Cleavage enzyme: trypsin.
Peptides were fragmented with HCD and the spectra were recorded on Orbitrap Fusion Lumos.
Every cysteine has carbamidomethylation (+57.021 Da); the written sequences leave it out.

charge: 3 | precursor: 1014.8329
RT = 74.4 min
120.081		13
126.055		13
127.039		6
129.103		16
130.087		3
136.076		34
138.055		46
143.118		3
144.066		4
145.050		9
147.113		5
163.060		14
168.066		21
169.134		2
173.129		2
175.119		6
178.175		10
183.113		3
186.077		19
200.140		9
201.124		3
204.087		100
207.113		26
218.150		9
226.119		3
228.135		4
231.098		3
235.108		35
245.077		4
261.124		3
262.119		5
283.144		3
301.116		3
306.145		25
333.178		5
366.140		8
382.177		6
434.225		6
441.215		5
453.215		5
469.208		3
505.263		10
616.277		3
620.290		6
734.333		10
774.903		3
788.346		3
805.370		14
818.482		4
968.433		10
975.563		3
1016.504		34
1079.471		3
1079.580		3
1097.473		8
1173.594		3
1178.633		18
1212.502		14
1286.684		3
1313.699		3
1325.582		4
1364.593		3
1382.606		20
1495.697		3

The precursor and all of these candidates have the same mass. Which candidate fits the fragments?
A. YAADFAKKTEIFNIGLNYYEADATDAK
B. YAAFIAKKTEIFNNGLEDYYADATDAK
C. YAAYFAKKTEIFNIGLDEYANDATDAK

C fits best.

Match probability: 0.99
Ion assignments:
235.108,b2
136.076,imm. Y
207.113,a2
306.145,b3
1382.606,y13
129.103,y1-H2O
1212.502,y11
805.370,y8
120.081,imm. F
505.263,y5
968.433,y9
734.333,y7
200.140,y2-H2O
218.150,y2
1097.473,y10
620.290,y6
434.225,y4
382.177,internal AYF
333.178,y3
147.113,y1
262.119,internal FN
441.215,a4
453.215,internal AAYF
245.077,internal DE
228.135,internal NI
1325.582,y12
231.098,internal TE
1079.471,y10-H2O
788.346,y8-NH3
1173.594,b10
616.277,b5
130.087,y1-NH3
469.208,b4
301.116,internal AND
1364.593,y13-H2O
1495.697,y14
201.124,y2-NH3
1286.684,b11